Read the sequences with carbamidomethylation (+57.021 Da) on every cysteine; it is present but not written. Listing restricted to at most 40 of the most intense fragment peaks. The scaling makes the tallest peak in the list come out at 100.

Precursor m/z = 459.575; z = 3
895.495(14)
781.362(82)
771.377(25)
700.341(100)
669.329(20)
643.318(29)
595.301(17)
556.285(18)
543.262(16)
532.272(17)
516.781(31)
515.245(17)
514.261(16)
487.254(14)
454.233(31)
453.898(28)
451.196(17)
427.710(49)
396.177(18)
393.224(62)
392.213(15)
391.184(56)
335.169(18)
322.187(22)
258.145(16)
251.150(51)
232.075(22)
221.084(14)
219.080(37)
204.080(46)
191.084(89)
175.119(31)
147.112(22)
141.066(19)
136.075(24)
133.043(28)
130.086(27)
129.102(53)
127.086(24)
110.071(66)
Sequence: CALHLLHQEQK (0.99)
Modified residues: only the fixed ones
Molecular formula: C59H97N19O17S
Calculated monoisotopic mass: 1375.7031 Da
Cleavages seen: 8 of 10
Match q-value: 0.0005
Observed mass: 1375.703 Da
Ions assigned:
895.495(14) <y7>
781.362(82) <?>
771.377(25) <?>
700.341(100) <?>
669.329(20) <y5>
643.318(29) <?>
595.301(17) <b5>
556.285(18) <?>
543.262(16) <b9-NH3 2+>
532.272(17) <y4>
516.781(31) <y8 2+>
515.245(17) <y4-NH3>
514.261(16) <y4-H2O>
487.254(14) <b8 2+>
454.233(31) <precursor-NH3 3+ isotope>
453.898(28) <precursor-NH3 3+>
451.196(17) <?>
427.710(49) <?>
396.177(18) <?>
393.224(62) <?>
392.213(15) <?>
391.184(56) <?>
335.169(18) <y5 2+>
322.187(22) <?>
258.145(16) <y2-NH3>
251.150(51) <?>
232.075(22) <b2>
221.084(14) <?>
219.080(37) <?>
204.080(46) <a2>
191.084(89) <?>
175.119(31) <?>
147.112(22) <y1>
141.066(19) <?>
136.075(24) <?>
133.043(28) <a1>
130.086(27) <y1-NH3>
129.102(53) <y1-H2O>
127.086(24) <?>
110.071(66) <imm. H>
Likely also present: M(+15.99)AGSYAFR (2+), giving y1 175.119, b2 219.080, y2 322.187, y3 393.224, y4 556.285, y5 643.318, y6 700.341, y7 771.377

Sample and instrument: Conditions of this sample: material: biological traces on historical clothing; extract: SDS-PAGE single band, trypsin digest. Proteolysis was carried out with trypsin. The mass spectrometer used for acquisition was Orbitrap Astral.